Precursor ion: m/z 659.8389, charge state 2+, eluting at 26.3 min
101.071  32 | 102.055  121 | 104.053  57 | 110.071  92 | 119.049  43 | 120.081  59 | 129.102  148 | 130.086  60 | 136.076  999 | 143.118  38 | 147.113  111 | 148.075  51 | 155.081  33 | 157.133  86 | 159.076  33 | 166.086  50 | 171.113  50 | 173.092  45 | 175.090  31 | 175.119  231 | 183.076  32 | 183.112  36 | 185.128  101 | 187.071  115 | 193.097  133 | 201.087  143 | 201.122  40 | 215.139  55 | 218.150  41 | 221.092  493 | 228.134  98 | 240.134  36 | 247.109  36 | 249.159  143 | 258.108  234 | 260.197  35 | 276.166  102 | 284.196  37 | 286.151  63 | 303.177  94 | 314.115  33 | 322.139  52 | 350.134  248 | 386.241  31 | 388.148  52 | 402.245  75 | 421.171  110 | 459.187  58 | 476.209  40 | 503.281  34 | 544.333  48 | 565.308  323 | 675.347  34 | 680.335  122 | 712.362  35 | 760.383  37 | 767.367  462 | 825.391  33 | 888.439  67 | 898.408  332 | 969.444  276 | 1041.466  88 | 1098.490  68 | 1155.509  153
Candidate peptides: {"AIVM(+15.99)GAAADGN(+0.98)ALK": 0.75}
Observed mass: 1317.663 Da
Ions assigned:
m/z 147.113: y1
m/z 260.197: y2
m/z 503.281: y5
m/z 760.383: y8
m/z 888.439: y10
m/z 185.128: b2
m/z 284.196: b3
m/z 129.102: y1-H2O
m/z 130.086: y1-NH3
m/z 1041.466: b12-H2O
m/z 157.133: a2
m/z 104.053: imm M

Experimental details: Sample origin: Prorocentrum donghaiense. Recorded for this sample: material: cells (field phytoplankton); setting: coastal sea, dinoflagellate bloom area; extract: tryptic peptides, high-pH reversed-phase fraction. Protease for the digest: trypsin. The instrument was Q Exactive HF, and the fragmentation method was HCD.